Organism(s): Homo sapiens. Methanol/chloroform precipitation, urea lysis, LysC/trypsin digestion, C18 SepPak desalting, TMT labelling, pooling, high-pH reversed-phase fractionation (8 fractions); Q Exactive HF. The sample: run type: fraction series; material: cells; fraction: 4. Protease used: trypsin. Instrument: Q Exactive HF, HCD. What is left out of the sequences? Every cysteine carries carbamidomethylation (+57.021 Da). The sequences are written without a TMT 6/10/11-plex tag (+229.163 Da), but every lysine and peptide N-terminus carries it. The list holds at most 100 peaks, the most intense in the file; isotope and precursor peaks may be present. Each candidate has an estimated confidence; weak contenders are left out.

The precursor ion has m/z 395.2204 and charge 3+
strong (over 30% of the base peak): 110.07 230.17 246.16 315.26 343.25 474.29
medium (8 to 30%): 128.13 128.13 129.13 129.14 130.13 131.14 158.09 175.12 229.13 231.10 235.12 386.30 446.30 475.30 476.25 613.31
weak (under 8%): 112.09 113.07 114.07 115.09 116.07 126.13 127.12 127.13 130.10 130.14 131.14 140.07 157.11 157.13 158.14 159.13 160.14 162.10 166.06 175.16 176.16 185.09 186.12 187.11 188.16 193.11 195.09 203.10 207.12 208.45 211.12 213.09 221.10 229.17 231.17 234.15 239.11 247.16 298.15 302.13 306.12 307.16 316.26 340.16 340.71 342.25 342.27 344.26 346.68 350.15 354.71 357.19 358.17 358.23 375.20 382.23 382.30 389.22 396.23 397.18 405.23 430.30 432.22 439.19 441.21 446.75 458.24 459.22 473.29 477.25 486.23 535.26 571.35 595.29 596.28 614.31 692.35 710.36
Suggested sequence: IMPHTEAR
Confidence: confident, 99%
Other candidates: none in contention
Mods: only the fixed ones
Precursor error: +1.0 ppm
Bonds covered: 7 of 7
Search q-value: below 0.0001
From protein: Medium-chain acyl-CoA ligase ACSF2, mitochondrial (ACSF2, Q96CM8)
Precursor neutral mass: 1182.639 Da
Labelled peaks:
- immonium H, 110.07
- immonium R-NH3, 112.09
- reporter, 126.13
- reporter, 127.12
- reporter, 127.13
- reporter, 128.13
- reporter, 128.13
- reporter, 129.13
- reporter, 129.14
- reporter, 130.13
- reporter, 130.14
- reporter, 131.14
- reporter, 131.14
- y1-H2O, 157.11
- y1-NH3, 158.09
- y1, 175.12
- TE-CO internal, 203.10
- PH-CO internal, 207.12
- HT-CO internal, 211.12
- TE-H2O internal, 213.09
- HT-H2O internal, 221.10
- y2-NH3, 229.13
- intact tag, 230.17
- TE internal, 231.10
- intact tag 13C, 231.17
- PH internal, 235.12
- HT internal, 239.11
- y2, 246.16
- y2 13C, 247.16
- y5-H2O^2, 298.15
- TEA internal, 302.13
- y5^2, 307.16
- a1, 315.26
- a1 13C, 316.26
- b1, 343.25
- b1 13C, 344.26
- y6-H2O^2, 346.68
- b4^2, 354.71
- y3-H2O, 357.19
- y3-NH3, 358.17
- y3, 375.20
- precursor-H2O^3, 389.22
- b5^2, 405.23
- HTEA internal, 439.19
- a2, 446.30
- y4-H2O, 458.24
- y4-NH3, 459.22
- b2, 474.29
- b2 13C, 475.30
- y4, 476.25
- y4 13C, 477.25
- b3, 571.35
- y5-H2O, 595.29
- y5-NH3, 596.28
- y5, 613.31
- y5 13C, 614.31
- y6-H2O, 692.35
- y6, 710.36